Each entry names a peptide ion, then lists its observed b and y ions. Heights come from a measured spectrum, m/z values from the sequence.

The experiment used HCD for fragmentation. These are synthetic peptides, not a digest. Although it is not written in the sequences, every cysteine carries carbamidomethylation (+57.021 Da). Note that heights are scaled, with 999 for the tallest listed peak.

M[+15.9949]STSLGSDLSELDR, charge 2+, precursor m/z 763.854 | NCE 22
- (175.1190,60) (y1)
- (235.0747,280) (b2)
- (290.1459,60) (y2)
- (336.1224,100) (b3)
- (403.2299,90) (y3)
- (423.1544,110) (b4)
- (532.2725,70) (y4)
- (536.2385,160) (b5)
- (552.7802,20) (y10++)
- (593.2599,40) (b6)
- (619.3046,150) (y5)
- (646.8201,70) (y12++)
- (732.3887,140) (y6)
- (795.3189,50) (b8)
- (847.4156,130) (y7)
- (908.4030,60) (b9)
- (934.4476,190) (y8)
- (991.4691,999) (y9)
- (995.4350,30) (b10)
- (1104.5531,280) (y10)
- (1124.4775,30) (b11)
- (1191.5852,340) (y11)
- (1237.5616,20) (b12)
- (1292.6328,160) (y12)
- (1352.5886,30) (b13)

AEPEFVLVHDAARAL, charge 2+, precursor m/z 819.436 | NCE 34
- (201.0870,180) (b2)
- (298.1397,40) (b3)
- (359.2401,40) (y3)
- (377.2037,110) (y7++)
- (426.7379,50) (y8++)
- (427.1823,60) (b4)
- (430.2773,60) (y4)
- (483.2800,80) (y9++)
- (501.3144,529) (y5)
- (532.8142,60) (y10++)
- (574.2507,120) (b5)
- (606.3484,160) (y11++)
- (616.3413,350) (y6)
- (640.3195,40) (b12++)
- (670.8697,50) (y12++)
- (673.3192,100) (b6)
- (718.3701,20) (b13++)
- (719.3961,529) (y13++)
- (753.4002,999) (y7)
- (783.9174,10) (y14++)
- (786.4033,40) (b7)
- (852.4686,809) (y8)
- (965.5527,939) (y9)
- (1064.6211,390) (y10)
- (1211.6896,280) (y11)
- (1340.7321,110) (y12)
- (1437.7849,250) (y13)

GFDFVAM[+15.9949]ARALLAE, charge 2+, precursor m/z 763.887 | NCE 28
- (148.0604,350) (y1)
- (205.0972,210) (b2)
- (219.0975,779) (y2)
- (320.1241,849) (b3)
- (332.1816,200) (y3)
- (445.2657,20) (y4)
- (467.1925,370) (b4)
- (481.2604,10) (y9++)
- (506.2395,60) (b9++)
- (516.3028,20) (y5)
- (530.7946,20) (y10++)
- (541.7581,170) (b10++)
- (566.2609,220) (b5)
- (598.3000,200) (b11++)
- (604.3288,40) (y11++)
- (637.2980,60) (b6)
- (654.8421,120) (b12++)
- (672.4039,180) (y6)
- (690.3607,50) (b13++)
- (743.4410,340) (y7)
- (784.3334,40) (b7)
- (855.3705,30) (b8)
- (890.4764,270) (y8)
- (961.5135,999) (y9)
- (1011.4717,70) (b9)
- (1060.5819,370) (y10)
- (1082.5088,160) (b10)
- (1195.5929,350) (b11)
- (1207.6504,80) (y11)
- (1308.6769,220) (b12)
- (1322.6772,60) (y12)
- (1379.7140,40) (b13)

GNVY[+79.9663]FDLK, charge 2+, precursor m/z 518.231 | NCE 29
- (147.1128,190) (y1)
- (172.0717,629) (b2)
- (260.1969,609) (y2)
- (271.1401,90) (b3)
- (375.2238,130) (y3)
- (432.6988,170) (y6++)
- (489.7202,20) (y7++)
- (514.1697,40) (b4)
- (522.2922,779) (y4)
- (765.3219,999) (y5)
- (864.3903,529) (y6)

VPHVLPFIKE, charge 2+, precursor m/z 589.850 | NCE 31
- (148.0604,190) (y1)
- (197.1284,140) (b2)
- (276.1554,539) (y2)
- (322.2000,40) (b6++)
- (334.1874,170) (b3)
- (389.2395,60) (y3)
- (433.2558,110) (b4)
- (491.7896,999) (y8++)
- (536.3079,40) (y4)
- (540.3160,589) (y9++)
- (546.3398,220) (b5)
- (633.3607,250) (y5)
- (746.4447,220) (y6)
- (790.4610,180) (b7)
- (845.5131,130) (y7)
- (903.5451,250) (b8)
- (982.5720,160) (y8)

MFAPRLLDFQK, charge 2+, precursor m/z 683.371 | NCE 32
- (147.1128,290) (y1)
- (275.1714,90) (y2)
- (279.1162,320) (b2)
- (350.1533,120) (b3)
- (422.2398,280) (y3)
- (472.7548,40) (b8++)
- (508.7980,100) (y8++)
- (537.2667,50) (y4)
- (544.3166,100) (y9++)
- (546.2889,10) (b9++)
- (603.3072,40) (b5)
- (617.8508,80) (y10++)
- (650.3508,20) (y5)
- (716.3912,40) (b6)
- (763.4349,20) (y6)
- (829.4753,90) (b7)
- (919.5359,20) (y7)
- (944.5023,999) (b8)
- (1016.5887,200) (y8)
- (1087.6259,180) (y9)
- (1091.5707,360) (b9)
- (1219.6293,270) (b10)
- (1234.6942,60) (y10)

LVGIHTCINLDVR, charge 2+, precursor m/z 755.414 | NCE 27
- (175.1190,100) (y1)
- (213.1598,80) (b2)
- (270.1812,170) (b3)
- (274.1874,999) (y2)
- (520.3242,190) (b5)
- (564.2849,589) (y9++)
- (616.3413,100) (y5)
- (620.8270,80) (y10++)
- (621.3719,60) (b6)
- (649.3377,509) (y11++)
- (698.8719,170) (y12++)
- (729.4254,80) (y6)
- (889.4560,190) (y7)
- (894.4866,60) (b8)
- (990.5037,420) (y8)
- (1127.5626,420) (y9)
- (1236.6405,500) (b11)

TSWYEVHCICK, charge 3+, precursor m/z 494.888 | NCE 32
- (147.1128,240) (y1)
- (189.0870,500) (b2)
- (307.1435,380) (y2)
- (359.1622,210) (y5++)
- (375.1663,20) (b3)
- (408.6964,280) (y6++)
- (420.2275,120) (y3)
- (473.2177,160) (y7++)
- (538.2296,20) (b4)
- (554.7493,999) (y8++)
- (580.2582,470) (y4)
- (647.7890,340) (y9++)
- (691.3050,190) (y10++)
- (717.3171,559) (y5)
- (816.3855,310) (y6)
- (945.4281,400) (y7)
- (1108.4915,290) (y8)

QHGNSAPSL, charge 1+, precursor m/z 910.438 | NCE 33
- (266.1248,447) (b2)
- (316.1867,999) (y3)
- (323.1462,223) (b3)
- (437.1891,141) (b4)
- (524.2212,176) (b5)
- (595.2583,952) (b6)
- (779.3431,176) (b8)
- (782.3792,176) (y8)

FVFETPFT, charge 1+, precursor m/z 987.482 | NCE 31
- (247.1441,779) (b2)
- (267.1339,280) (y2)
- (364.1867,999) (y3)
- (394.2125,300) (b3)
- (465.2344,320) (y4)
- (523.2551,190) (b4)
- (594.2770,10) (y5)
- (624.3028,100) (b5)
- (721.3555,30) (b6)

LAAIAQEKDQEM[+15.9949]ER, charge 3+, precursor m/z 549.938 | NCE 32
- (175.1190,100) (y1)
- (185.1284,809) (b2)
- (256.1656,440) (b3)
- (304.1616,40) (y2)
- (369.2496,20) (b4)
- (451.1969,50) (y3)
- (476.2137,80) (y7++)
- (540.7349,90) (y8++)
- (580.2396,40) (y4)
- (604.7642,140) (y9++)
- (640.2828,999) (y10++)
- (696.8248,370) (y11++)
- (708.2981,120) (y5)
- (732.3434,989) (y12++)
- (767.8619,569) (y13++)
- (823.3251,210) (y6)
- (951.4200,150) (y7)
- (1080.4626,120) (y8)
- (1208.5212,40) (y9)
- (1279.5583,70) (y10)

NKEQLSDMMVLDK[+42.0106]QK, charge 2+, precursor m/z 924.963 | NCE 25
- (243.1452,500) (b2)
- (275.1714,110) (y2)
- (372.1878,410) (b3)
- (445.2769,509) (y3)
- (500.2463,230) (b4)
- (560.3038,509) (y4)
- (613.3304,420) (b5)
- (673.3879,599) (y5)
- (700.3624,80) (b6)
- (772.4564,310) (y6)
- (815.3893,250) (b7)
- (867.9419,290) (y14++)
- (903.4968,320) (y7)
- (946.4299,200) (b8)
- (1034.5374,430) (y8)
- (1077.4703,270) (b9)
- (1149.5642,270) (y9)
- (1176.5387,250) (b10)
- (1236.5963,999) (y10)
- (1289.6228,230) (b11)
- (1349.6803,500) (y11)
- (1404.6498,250) (b12)
- (1477.7389,420) (y12)
- (1606.7815,420) (y13)